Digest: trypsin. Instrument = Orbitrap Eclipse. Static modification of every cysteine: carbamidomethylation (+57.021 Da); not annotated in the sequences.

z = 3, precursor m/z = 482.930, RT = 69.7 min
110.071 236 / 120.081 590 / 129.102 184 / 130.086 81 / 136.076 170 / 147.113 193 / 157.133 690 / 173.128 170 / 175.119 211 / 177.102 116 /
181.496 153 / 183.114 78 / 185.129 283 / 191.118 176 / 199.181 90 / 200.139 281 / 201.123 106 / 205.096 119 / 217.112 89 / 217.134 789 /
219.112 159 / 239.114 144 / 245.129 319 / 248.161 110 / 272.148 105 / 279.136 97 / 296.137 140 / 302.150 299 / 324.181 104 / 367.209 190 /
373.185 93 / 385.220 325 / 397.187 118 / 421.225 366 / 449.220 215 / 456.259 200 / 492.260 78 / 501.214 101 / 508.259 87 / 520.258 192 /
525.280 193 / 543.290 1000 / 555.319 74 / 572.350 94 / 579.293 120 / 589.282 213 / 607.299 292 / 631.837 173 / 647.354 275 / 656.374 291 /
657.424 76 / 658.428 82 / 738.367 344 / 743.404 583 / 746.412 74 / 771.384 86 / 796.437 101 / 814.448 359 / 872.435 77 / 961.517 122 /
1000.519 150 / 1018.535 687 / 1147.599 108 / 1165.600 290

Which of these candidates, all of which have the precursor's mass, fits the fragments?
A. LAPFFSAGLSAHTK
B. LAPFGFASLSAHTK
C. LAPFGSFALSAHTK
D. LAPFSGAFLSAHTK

(B)

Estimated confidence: very high, 99%
Fragment annotation: y1 (147.113); y2 (248.161); y3 (385.220); y4 (456.259); y5 (543.290); y5^2+ (272.148); y6 (656.374); y7 (743.404); y8 (814.448); y9 (961.517); y10 (1018.535); y11 (1165.600); y12^2+ (631.837); b2 (185.129); y1-H2O (129.102); y1-NH3 (130.086); y3-H2O (367.209); y5-H2O (525.280); y8-H2O (796.437); y10-H2O (1000.519); y11-H2O (1147.599); a2 (157.133); int SL-CO (173.128); int FG-CO (177.102); int SL-H2O (183.114); int FA-CO (191.118); int SL (201.123); int FG (205.096); int PF-CO (217.134); int FA (219.112); int HT (239.114); int PF (245.129); int SAH (296.137); int PFG (302.150); int APFG (373.185); int SAHT (397.187); int PFGF (449.220); int PFGFA (520.258); imm H (110.071); imm F (120.081)